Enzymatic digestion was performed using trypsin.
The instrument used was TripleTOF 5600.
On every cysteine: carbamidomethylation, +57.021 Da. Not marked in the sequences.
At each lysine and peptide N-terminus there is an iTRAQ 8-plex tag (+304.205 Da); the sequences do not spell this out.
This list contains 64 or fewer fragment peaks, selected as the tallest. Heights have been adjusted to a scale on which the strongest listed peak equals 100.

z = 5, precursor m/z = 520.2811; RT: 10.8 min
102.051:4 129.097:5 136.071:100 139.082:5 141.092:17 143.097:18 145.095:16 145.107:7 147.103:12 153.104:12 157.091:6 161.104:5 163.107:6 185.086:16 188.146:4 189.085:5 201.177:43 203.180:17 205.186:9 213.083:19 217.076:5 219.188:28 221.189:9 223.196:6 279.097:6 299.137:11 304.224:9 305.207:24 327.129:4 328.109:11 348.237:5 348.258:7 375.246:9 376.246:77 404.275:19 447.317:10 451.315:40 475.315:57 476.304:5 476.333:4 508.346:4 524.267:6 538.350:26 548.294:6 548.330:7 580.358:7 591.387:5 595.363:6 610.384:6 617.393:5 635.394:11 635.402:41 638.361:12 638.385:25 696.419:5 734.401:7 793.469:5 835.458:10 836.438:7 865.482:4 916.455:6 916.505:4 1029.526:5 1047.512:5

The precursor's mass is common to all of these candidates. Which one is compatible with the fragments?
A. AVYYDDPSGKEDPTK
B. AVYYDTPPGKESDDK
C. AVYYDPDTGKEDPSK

Option C. The b and y ions that match come to 5 for A, 5 for B and 7 for C.

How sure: 99%
Ions assigned:
* 451.315 = y1
* 538.350 = y2
* 635.402 = y3
* 376.246 = b1
* 475.315 = b2
* 638.385 = b3
* 916.455 = b5
* 617.393 = y3-18
* 348.258 = a1
* 447.317 = a2
* 610.384 = a3
* 328.109 = int DPD